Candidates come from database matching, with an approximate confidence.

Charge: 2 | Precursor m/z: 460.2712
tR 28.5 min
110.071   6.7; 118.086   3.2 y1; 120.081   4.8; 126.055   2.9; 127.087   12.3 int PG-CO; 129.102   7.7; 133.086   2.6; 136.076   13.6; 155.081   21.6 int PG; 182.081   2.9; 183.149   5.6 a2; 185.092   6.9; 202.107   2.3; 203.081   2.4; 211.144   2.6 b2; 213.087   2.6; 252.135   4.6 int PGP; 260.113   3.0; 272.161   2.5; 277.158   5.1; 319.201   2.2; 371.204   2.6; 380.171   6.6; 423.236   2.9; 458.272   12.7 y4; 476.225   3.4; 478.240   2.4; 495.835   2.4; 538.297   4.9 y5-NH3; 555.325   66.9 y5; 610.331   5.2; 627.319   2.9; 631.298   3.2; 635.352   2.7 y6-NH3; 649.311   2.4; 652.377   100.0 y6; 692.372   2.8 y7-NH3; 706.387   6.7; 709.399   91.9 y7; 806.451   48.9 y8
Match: IPGPPPRSV
Chance of being right: 99%
Not ruled out: none found
Chemical formula: C42H70N12O11
Calculated monoisotopic mass: 918.5287 Da
Precursor mass error: -0.9 ppm
Intensity explained: 78%
Bonds covered: 6 of 8
Taxon: Homo sapiens
Neutral mass: 918.528 Da

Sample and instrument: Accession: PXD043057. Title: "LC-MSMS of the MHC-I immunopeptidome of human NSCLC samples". The sample was obtained from Homo sapiens. Recorded for this sample: material: lung tumor tissue; clinical group: non-small cell lung carcinoma; extract: MHC class I immunoprecipitation (W6/32), eluted peptides. These are peptides measured without any protease digest. MS/MS acquired on orbitrap.